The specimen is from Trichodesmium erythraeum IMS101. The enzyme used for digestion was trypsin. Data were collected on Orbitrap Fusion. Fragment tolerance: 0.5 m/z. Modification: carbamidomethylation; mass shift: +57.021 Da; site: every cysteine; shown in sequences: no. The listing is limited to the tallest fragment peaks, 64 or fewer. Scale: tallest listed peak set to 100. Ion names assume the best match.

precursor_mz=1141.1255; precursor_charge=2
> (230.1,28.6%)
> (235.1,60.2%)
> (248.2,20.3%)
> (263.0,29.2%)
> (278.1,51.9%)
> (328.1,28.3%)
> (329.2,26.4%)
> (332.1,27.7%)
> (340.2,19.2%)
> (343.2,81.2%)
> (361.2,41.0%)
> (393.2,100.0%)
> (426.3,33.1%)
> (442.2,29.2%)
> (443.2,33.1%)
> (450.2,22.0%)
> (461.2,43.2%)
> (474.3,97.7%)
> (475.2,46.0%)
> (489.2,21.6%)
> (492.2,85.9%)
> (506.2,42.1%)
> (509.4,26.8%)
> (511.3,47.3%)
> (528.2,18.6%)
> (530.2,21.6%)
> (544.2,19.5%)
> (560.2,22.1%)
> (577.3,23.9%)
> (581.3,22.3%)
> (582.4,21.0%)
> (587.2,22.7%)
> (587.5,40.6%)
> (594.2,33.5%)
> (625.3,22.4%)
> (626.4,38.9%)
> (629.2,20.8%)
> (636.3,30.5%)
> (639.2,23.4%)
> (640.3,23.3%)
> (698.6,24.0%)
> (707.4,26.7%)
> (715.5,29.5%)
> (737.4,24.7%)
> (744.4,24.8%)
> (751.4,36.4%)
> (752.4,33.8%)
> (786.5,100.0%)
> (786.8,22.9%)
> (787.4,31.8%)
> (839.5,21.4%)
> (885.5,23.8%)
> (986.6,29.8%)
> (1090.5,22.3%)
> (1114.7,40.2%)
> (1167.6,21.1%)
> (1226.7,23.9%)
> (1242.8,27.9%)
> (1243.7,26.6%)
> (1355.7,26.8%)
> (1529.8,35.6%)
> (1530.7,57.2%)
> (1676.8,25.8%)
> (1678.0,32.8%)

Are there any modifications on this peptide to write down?
No, there is none to report.

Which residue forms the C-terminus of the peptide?
Lysine [K].

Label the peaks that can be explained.
- 230.1: y2-H2O
- 235.1: a2
- 248.2: y2
- 263.0: b2
- 343.2: y3-H2O
- 361.2: y3
- 474.3: y4
- 492.2: b4
- 577.3: a5
- 587.2: b5-H2O
- 587.5: y5
- 715.5: y6
- 786.5: y7
- 839.5: b7
- 885.5: y8
- 986.6: y9
- 1114.7: y10
- 1167.6: b10
- 1242.8: y11
- 1243.7: y11 isotope
- 1355.7: y12
- 1529.8: y14
- 1676.8: b15-H2O or y15

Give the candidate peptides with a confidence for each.
VYNDLFSSLQQTVAQILLTK (confidence 0.99)

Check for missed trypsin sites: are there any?
No missed sites.